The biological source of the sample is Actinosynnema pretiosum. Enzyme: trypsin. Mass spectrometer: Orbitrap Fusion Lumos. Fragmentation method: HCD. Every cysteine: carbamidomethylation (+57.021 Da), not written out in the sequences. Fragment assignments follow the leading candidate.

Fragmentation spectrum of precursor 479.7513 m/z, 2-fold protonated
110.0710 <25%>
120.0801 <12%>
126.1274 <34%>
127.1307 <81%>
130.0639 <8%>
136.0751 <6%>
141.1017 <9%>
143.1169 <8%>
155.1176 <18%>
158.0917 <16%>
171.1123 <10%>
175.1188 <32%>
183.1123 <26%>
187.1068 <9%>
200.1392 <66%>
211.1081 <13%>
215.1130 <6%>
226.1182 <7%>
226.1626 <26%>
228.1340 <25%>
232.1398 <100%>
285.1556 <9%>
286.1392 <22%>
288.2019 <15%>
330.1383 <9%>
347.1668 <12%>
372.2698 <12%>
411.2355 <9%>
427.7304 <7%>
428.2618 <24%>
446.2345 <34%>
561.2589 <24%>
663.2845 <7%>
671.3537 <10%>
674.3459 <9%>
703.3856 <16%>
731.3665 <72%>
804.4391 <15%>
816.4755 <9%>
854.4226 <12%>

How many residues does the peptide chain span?
The peptide has 9 residues.

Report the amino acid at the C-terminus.
That is arginine (R).

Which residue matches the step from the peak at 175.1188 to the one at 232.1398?
The match is glycine (G): gap 57.0210, residue mass 57.0215.

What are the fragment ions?
175.1188 = y1 | 232.1398 = y2 | 347.1668 = y3 | 446.2345 = y4 | 561.2589 = y5 | 674.3459 = y6 | 731.3665 = y7 | 228.1340 = b2 | 285.1556 = b3 | 158.0917 = y1-17 | 215.1130 = y2-17 | 330.1383 = y3-17 | 211.1081 = b2-17 | 200.1392 = a2 | 143.1169 = internal LG-28 | 171.1123 = internal LG | 286.1392 = internal GLD

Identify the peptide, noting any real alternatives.
NLGLDVDGR - secure

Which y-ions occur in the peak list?
y1, y2, y3, y4, y5, y6 and y7.

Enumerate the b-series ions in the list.
b2 and b3.

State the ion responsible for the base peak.
m/z 232.1398 corresponds to y2, i.e. the last 2 residues (GR), charge 1+.

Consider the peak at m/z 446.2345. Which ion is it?
The signal at m/z 446.2345 is annotated y4: the last 4 residues (VDGR), charge 1+.